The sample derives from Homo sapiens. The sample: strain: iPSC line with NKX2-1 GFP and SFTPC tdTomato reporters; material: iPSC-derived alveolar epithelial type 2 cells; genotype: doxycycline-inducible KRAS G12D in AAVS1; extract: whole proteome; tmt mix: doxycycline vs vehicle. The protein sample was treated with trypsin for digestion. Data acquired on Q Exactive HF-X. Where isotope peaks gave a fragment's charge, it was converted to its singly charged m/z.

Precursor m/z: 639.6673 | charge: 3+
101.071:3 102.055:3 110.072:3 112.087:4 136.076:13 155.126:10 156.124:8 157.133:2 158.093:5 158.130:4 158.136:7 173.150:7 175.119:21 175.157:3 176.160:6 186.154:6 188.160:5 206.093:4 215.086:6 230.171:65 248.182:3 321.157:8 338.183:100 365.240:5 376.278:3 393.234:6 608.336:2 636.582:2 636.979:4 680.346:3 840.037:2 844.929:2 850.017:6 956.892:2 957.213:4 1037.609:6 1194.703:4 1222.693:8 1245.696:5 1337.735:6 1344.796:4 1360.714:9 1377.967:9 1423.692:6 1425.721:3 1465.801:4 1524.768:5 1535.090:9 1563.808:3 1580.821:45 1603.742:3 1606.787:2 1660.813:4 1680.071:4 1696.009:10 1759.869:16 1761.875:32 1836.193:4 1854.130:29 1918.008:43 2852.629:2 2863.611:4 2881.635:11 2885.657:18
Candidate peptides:
1) (tmt)-YTGEK(tmt)GQNQDYR 99%
Modified residues: a TMT 6/10/11-plex tag on the N-terminus and a TMT 6/10/11-plex tag on K5
Matched intensity: 39%
Bond coverage: 6 of 11
Neutral mass: 1915.980 Da
Specificity: one end was not made by the enzyme
Order taken from the database: T2-E4, G6-Q7, N8-D10
What each peak is: Q immonium at 101.071, E immonium at 102.055, R-NH3 immonium at 112.087, Y immonium at 136.076, y1-NH3 at 158.093, y1 at 175.119, intact tag at 230.171, y2-NH3 at 321.157, y2 at 338.183, a1 at 365.240, b1 at 393.234, b4 at 680.346, b5 at 1037.609, b7 at 1222.693, y11 at 1524.768